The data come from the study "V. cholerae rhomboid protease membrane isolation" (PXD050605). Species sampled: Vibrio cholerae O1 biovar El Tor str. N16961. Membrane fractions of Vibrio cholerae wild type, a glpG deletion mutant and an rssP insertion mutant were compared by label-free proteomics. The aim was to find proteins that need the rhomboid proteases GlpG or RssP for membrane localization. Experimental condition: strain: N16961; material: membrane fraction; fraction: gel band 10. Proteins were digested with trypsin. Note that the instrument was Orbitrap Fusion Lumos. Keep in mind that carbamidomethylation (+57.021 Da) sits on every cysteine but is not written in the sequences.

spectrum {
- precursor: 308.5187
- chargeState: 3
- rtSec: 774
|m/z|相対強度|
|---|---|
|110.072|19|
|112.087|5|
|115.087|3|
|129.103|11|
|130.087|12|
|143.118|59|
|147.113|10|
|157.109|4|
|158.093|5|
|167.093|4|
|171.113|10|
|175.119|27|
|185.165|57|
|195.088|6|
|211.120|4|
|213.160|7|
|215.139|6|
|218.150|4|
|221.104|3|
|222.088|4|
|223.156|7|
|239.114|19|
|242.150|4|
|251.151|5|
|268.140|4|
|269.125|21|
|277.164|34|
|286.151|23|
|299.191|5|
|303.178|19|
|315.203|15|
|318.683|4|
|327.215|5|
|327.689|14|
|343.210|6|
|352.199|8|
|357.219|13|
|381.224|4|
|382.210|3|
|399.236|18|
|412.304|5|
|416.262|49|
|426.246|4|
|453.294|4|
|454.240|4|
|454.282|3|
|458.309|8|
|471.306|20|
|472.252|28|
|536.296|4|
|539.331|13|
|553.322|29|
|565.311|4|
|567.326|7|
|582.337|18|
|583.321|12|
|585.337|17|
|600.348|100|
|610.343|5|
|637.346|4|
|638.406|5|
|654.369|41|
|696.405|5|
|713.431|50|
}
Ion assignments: 175.119 -> y1 +R, 303.178 -> y2 +Q, 416.262 -> y3 +I, 553.322 -> y4 +H, 277.164 -> y4++, 654.369 -> y5 +T, 327.689 -> y5++, 157.109 -> y1-H2O, 158.093 -> y1-NH3, 286.151 -> y2-NH3, 399.236 -> y3-NH3, 536.296 -> y4-NH3, 637.346 -> y5-NH3, 318.683 -> y5-H2O++, 129.103 -> a2, 352.199 -> int(ITH), 110.072 -> imm(H), 112.087 -> imm(R-NH3)
Ranking: {"VGITHIQR": 0.99}
PTMs: none | Molecular formula: C40H70N14O11 | Share of listed intensity explained: 34% | Bond coverage: 5 of 7 | Protein: Uncharacterized protein (VC_A0935, Q9KL14) | Species: Vibrio cholerae | Precursor neutral mass: 922.534 Da
Likely co-fragmented peptide: IVIERPAK (3+, m/z 309.20): 147.113 -> y1, 213.160 -> b2, 218.150 -> y2, 315.203 -> y3, 471.306 -> y4, 600.348 -> y5, 713.431 -> y6